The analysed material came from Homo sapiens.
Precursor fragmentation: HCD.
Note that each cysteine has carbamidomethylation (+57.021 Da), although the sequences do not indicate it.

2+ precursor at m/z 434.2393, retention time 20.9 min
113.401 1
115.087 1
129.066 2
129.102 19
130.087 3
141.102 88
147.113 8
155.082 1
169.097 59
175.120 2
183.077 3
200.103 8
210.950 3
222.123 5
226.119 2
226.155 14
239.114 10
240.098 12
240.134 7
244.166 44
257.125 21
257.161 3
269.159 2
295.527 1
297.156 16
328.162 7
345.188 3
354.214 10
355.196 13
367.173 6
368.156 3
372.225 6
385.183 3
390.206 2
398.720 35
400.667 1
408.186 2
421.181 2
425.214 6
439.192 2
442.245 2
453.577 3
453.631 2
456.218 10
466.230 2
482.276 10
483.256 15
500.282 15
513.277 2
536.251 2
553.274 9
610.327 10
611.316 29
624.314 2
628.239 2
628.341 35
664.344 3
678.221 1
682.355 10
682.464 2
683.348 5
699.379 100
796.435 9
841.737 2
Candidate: APAQQQPK
Est. probability: 0.99
Elemental formula: C37H62N12O12
Monoisotopic mass: 866.4610 Da
Precursor error: +3.5 ppm
From protein: Negative elongation factor A (NELFA, Q9H3P2)
Location: 421-428
Stretches of unproven order: none
Peaks accounted for:
y1 147.113
y2 244.166
y3 372.225
y4 500.282
y5 628.341
y6 699.379
y7 796.435
y7++ 398.720
b2 169.097
b3 240.134
b6 624.314
y1-H2O 129.102
y1-NH3 130.087
y2-H2O 226.155
y3-H2O 354.214
y3-NH3 355.196
y4-H2O 482.276
y4-NH3 483.256
y5-NH3 611.316
y6-NH3 682.355
y7-NH3++ 390.206
b3-H2O 222.123
a2 141.102
int. AQ 200.103
int. QP 226.119
int. QQ 257.125
int. PAQ 297.156
int. AQQ 328.162
int. QQQ 385.183
int. PAQQ 425.214
int. AQQQ 456.218
int. PAQQQ 553.274